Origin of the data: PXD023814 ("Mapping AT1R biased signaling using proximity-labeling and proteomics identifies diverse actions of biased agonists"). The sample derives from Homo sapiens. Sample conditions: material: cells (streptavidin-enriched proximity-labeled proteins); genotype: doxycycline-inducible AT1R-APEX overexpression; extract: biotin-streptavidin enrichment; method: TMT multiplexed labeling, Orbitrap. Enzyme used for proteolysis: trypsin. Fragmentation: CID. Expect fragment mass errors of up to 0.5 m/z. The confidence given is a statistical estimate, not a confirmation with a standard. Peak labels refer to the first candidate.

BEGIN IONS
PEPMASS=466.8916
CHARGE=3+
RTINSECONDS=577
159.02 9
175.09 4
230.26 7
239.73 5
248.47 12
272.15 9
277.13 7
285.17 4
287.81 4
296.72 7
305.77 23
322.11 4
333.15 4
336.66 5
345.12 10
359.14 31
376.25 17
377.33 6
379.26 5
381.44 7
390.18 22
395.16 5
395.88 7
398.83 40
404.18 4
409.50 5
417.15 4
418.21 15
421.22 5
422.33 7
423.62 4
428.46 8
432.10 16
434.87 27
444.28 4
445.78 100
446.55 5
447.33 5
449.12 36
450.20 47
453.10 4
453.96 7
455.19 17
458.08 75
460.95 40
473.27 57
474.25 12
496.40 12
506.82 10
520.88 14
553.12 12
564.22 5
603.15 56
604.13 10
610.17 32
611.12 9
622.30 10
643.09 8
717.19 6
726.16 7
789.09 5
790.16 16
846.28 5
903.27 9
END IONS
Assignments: 175.09 -> y1+ +R | 272.15 -> y2+ +P | 359.14 -> y3+ +S | 496.40 -> y4+ +H | 248.47 -> y4++ | 553.12 -> y5+ +G | 277.13 -> y5++ | 610.17 -> y6+ +G | 305.77 -> y6++ | 398.83 -> y7++ +W | 345.12 -> b1+ +[+229.1629]-D | 603.15 -> b3+ +EE | 846.28 -> b5+ +WG | 423.62 -> b5++ | 903.27 -> b6+ +G | 520.88 -> b7++ +H | 564.22 -> b8++ +S | 460.95 -> precursor-H2O+++ | 159.02 -> W immonium | 604.13 -> b3+ isotope | 611.12 -> y6+ isotope
Sequences that fit: {"[+229.1629]-DEEWGGHSPR": 0.99}
Modifications: a TMT 6/10/11-plex tag on the N-terminus
Formula: C57[13C]4H88N17[15N]O20
Source protein: Lipolysis-stimulated lipoprotein receptor (LSR, Q86X29)
Location: 457-466
Organism: Homo sapiens